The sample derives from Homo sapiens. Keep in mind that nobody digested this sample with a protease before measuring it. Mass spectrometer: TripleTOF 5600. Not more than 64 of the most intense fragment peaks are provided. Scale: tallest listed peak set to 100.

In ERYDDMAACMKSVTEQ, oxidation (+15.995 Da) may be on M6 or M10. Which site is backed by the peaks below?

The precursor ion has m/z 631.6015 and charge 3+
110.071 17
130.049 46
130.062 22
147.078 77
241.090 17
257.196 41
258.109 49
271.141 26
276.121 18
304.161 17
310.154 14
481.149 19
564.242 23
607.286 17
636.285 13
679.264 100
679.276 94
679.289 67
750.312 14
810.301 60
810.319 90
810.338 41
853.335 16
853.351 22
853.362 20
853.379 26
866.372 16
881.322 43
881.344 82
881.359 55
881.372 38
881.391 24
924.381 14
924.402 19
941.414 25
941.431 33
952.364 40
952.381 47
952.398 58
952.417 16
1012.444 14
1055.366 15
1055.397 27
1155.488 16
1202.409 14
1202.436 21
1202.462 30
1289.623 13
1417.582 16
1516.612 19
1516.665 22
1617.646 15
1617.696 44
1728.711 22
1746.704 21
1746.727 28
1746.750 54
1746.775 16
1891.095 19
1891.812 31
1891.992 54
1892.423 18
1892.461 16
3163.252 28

Site = M10; peptide = ERYDDMAACM(ox)KSVTEQ. Supporting ion data: b_6 at 810.301, b_7 at 881.344 and b_8 at 952.381. Fit: M10, not M6.

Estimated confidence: high
Other contenders: REYDDMAACM(ox)KSVTEQ (very low)
Peak identities (top candidate):
679.264 → b_5
881.344 → b_7
147.078 → y_1
810.301 → b_6
258.109 → y_2-H2O
952.381 → b_8
130.049 → y_1-NH3
1055.397 → b_9
941.414 → y_8
564.242 → b_4
1728.711 → b_15-H2O
853.351 → a_7
1202.436 → b_10
1746.704 → b_15
1516.612 → b_13
276.121 → y_2
1417.582 → b_12
1617.646 → b_14
750.312 → b_13-NH3++
1012.444 → y_9
924.381 → y_8-NH3